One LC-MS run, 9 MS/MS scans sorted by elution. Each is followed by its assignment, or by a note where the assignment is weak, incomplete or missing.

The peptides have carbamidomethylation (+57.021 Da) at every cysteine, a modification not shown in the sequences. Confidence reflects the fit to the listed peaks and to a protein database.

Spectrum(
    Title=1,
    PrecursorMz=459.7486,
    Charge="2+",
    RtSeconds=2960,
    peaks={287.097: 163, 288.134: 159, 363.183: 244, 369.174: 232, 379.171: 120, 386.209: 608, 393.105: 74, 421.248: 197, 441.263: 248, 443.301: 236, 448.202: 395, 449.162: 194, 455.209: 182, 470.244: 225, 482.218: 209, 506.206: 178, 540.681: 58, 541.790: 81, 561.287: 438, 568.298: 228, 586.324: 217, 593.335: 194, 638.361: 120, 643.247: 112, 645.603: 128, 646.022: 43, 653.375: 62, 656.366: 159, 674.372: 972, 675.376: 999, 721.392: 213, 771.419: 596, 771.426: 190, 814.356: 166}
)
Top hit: FPIIDEGK
Confidence: secure, 99%
Modified residues: none; Explained intensity: 37%; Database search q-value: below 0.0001
Fragment annotation: 386.209 = y7^2, 448.202 = y4, 561.287 = y5, 568.298 = internal PIIDE, 586.324 = b5, 656.366 = y6-H2O, 674.372 = y6, 771.426 = y7

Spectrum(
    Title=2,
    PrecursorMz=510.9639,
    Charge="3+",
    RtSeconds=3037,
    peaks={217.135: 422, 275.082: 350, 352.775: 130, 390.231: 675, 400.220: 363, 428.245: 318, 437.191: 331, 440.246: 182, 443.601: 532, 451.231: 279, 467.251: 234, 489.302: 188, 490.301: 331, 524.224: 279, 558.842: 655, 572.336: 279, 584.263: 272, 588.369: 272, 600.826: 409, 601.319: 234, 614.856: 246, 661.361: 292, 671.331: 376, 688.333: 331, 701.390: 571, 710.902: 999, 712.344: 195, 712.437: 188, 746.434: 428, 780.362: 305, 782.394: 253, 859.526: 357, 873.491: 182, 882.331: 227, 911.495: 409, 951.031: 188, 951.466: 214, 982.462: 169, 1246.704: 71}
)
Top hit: LATEKEISAVVGVSK
Confidence: probable, 90%
Modified residues: none; Explained intensity: 20%; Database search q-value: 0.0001
Fragment annotation: 390.231 = y4, 489.302 = y5, 558.842 = y11^2, 588.369 = y6, 746.434 = y8, 859.526 = y9

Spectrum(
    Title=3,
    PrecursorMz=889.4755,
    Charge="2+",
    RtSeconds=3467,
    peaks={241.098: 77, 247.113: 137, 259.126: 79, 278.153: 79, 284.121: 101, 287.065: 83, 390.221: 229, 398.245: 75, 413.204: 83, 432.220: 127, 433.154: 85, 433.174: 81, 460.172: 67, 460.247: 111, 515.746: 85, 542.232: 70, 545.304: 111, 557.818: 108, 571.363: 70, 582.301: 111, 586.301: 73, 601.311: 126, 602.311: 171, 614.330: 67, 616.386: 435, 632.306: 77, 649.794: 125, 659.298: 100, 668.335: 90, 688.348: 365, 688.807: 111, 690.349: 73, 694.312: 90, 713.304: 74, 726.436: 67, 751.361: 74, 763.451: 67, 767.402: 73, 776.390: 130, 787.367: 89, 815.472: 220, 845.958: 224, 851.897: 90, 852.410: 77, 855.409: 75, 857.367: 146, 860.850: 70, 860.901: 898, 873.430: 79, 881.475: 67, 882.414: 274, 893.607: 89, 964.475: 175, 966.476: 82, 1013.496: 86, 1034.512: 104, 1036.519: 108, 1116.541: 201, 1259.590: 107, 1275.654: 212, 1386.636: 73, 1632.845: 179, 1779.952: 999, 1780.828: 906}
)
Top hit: VKQFLQAFQSPEVEK
Confidence: probable, 90%
Modified residues: none; Explained intensity: 16%; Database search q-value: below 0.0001
Fragment annotation: 259.126 = y2-NH3, 601.311 = y5, 616.386 = b5, 688.348 = y6, 726.436 = b6-H2O, 815.472 = b7, 1034.512 = y9, 1275.654 = y11

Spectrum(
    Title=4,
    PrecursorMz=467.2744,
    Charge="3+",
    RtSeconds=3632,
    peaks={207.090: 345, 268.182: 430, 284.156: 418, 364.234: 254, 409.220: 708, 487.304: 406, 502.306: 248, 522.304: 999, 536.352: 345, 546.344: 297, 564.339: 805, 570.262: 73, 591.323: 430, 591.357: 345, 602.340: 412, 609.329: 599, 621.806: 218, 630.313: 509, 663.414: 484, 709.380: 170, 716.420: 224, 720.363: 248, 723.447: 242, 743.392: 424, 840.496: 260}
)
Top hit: LLHSLVQSLYAR
Confidence: probable, 90%
Modified residues: none; Explained intensity: 41%; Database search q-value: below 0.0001
Fragment annotation: 364.234 = b3, 409.220 = y3, 522.304 = y4, 546.344 = b5-H2O, 591.323 = y5-H2O, 609.329 = y5, 663.414 = b6, 720.363 = y6-NH3

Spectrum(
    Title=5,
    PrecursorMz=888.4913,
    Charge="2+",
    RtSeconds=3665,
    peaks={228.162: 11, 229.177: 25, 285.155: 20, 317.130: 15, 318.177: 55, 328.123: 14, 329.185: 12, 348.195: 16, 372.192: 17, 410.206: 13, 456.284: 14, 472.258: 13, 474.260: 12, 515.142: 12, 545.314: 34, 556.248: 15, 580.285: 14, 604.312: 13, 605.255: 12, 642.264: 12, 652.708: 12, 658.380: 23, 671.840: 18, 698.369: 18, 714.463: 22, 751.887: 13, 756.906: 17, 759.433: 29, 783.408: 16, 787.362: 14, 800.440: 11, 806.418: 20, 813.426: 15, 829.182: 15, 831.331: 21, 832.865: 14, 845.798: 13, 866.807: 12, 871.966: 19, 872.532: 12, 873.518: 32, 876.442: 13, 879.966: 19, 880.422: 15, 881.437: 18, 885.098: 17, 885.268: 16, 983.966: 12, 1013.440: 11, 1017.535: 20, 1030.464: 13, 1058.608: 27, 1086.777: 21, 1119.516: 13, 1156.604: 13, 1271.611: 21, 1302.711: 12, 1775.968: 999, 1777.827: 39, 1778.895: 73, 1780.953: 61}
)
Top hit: VKGADTFNALTIAGVGNK
Confidence: probable, 90%
Modified residues: none; Explained intensity: 57%; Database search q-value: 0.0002
Fragment annotation: 318.177 = y3, 474.260 = y5, 545.314 = y6, 658.380 = y7, 759.433 = y8, 806.418 = b17-H2O^2, 872.532 = y9, 879.966 = p-NH3^2, 1017.535 = b10, 1302.711 = b13, 1775.968 = p

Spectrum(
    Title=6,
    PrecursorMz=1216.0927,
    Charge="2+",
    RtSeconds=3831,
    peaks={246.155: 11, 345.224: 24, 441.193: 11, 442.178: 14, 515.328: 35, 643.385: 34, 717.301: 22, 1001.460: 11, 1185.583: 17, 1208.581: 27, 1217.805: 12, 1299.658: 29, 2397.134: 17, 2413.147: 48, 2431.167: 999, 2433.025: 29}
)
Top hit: QQMAQFGQVNPSDEEVQGIVAR
Confidence: uncertain, 60%
Fragment annotation: 246.155 = y2, 345.224 = y3, 441.193 = b4-H2O, 442.178 = b4-NH3, 515.328 = y5, 643.385 = y6, 717.301 = b6-NH3, 1299.658 = y12, 2431.167 = p

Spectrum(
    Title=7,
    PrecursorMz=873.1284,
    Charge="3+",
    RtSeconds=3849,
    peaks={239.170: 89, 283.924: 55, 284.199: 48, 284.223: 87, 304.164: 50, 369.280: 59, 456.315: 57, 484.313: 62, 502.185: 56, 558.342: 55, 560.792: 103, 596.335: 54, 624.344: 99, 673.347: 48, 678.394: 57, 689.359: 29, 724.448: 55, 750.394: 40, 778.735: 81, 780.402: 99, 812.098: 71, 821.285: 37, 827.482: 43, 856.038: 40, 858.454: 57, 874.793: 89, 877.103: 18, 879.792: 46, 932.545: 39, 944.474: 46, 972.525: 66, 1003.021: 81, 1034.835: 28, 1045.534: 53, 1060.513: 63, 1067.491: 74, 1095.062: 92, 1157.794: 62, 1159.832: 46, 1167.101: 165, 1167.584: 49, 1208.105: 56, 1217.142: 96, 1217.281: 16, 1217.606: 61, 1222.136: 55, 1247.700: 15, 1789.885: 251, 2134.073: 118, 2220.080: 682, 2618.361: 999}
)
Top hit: AIVLSETLDQANDKFLANDKSPAR isolated at M+1
Confidence: probable, 90%
Modified residues: none; Explained intensity: 30%
Fragment annotation: 284.199 = b3, 484.313 = b5, 558.342 = y5, 827.482 = b8, 858.454 = y8, 972.525 = b18^2, 1167.101 = y21^2, 1208.105 = y22-NH3^2, 1789.885 = y16, 2220.080 = y20

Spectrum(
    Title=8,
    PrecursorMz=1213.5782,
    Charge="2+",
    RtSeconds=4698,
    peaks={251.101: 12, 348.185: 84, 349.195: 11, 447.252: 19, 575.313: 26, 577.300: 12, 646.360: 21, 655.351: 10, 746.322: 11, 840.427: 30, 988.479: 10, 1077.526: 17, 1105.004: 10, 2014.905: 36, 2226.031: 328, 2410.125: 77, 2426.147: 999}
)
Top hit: SLPLENGFEFTNMNWAQVSNK
Confidence: probable, 90%
Modified residues: none; Explained intensity: 89%; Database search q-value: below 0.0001
Fragment annotation: 348.185 = y3, 447.252 = y4, 575.313 = y5, 646.360 = y6, 840.427 = b8-H2O, 1077.526 = y9, 1105.004 = y19-NH3^2, 2226.031 = y19, 2426.147 = p

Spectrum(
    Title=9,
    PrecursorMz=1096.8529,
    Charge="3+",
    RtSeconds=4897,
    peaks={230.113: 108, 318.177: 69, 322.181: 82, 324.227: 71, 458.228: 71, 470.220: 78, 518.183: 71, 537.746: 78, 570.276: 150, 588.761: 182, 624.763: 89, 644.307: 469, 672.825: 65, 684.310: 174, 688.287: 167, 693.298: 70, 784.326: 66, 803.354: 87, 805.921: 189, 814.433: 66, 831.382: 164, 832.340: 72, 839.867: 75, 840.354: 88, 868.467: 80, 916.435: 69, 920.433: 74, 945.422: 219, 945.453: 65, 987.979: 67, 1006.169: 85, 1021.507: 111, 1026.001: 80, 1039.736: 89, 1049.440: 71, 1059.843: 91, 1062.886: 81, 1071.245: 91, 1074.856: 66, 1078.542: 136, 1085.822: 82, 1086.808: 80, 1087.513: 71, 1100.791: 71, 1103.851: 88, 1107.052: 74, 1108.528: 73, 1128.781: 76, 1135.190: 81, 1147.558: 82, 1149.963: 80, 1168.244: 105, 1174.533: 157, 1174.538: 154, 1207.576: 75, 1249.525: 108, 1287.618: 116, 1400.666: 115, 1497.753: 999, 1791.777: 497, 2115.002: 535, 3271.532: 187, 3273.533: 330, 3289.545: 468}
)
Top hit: LSDNNSGGMGAMIMGGANLPLITQNFNTM[+15.9949]FR
Confidence: probable, 90%
Modified residues: oxidation on M29; Explained intensity: 45%; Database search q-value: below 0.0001
Fragment annotation: 230.113 = internal TQ, 324.227 = internal LPL, 570.276 = y4, 644.307 = y10^2, 684.310 = y5, 688.287 = b7, 805.921 = y13^2, 831.382 = y6, 945.422 = y7, 1174.533 = y9, 1287.618 = y10, 1497.753 = y12, 1791.777 = b19, 2115.002 = b22

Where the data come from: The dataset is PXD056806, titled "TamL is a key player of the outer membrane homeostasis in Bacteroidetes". The analysed material came from Flavobacterium johnsoniae. Conditions of this sample: medium: CYE medium. Protease for the digest: trypsin. Measurements were performed with timsTOF Pro as the instrument.